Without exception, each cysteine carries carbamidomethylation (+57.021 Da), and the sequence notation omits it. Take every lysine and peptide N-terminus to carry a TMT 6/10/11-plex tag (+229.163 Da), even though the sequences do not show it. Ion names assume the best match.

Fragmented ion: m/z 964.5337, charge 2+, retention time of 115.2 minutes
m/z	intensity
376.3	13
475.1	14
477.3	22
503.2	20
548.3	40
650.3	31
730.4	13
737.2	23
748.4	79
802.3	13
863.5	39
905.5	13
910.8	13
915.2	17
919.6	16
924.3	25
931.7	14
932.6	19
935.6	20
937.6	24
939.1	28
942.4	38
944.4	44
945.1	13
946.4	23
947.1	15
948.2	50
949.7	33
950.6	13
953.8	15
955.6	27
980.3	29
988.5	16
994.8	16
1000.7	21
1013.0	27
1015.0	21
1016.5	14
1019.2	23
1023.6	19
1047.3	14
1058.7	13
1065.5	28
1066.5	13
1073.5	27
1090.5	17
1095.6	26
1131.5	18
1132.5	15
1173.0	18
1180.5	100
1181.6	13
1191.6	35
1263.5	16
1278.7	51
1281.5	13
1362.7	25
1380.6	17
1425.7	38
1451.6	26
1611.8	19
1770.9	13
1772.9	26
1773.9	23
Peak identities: 376.3 y1+; 477.3 y2+; 548.3 y3+; 748.4 y5+; 863.5 y6+; 1090.5 y8+; 1191.6 y9+; 1278.7 y10+; 1425.7 y11+; 1611.8 y12+; 503.2 b2+; 650.3 b3+; 737.2 b4+; 1065.5 b7+; 1180.5 b8+; 1281.5 b9+; 1380.6 b10+; 1451.6 b11+; 730.4 y5-H2O+; 1073.5 y8-NH3+; 1263.5 b9-H2O+; 1362.7 b10-H2O+; 475.1 a2+; 955.6 prec-H2O++; 1066.5 b7+ M+1; 1181.6 b8+ M+1
Best match: SWFSTQVDTVATK - 0.99
Mods: only the fixed ones
Bonds covered: 11 of 12
Protein match: Amino acid transporter heavy chain SLC3A2 (SLC3A2, P08195)
Position in protein: 317-329
Species: Homo sapiens
Observed mass: 1927.053 Da
Peptide ends: one end was not made by the enzyme

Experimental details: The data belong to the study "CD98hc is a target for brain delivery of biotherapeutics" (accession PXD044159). The specimen is from Homo sapiens. Digestion was done with trypsin. Peptides were fragmented with CID and the spectra were recorded on Orbitrap Fusion. Fragment tolerance: 0.5 m/z.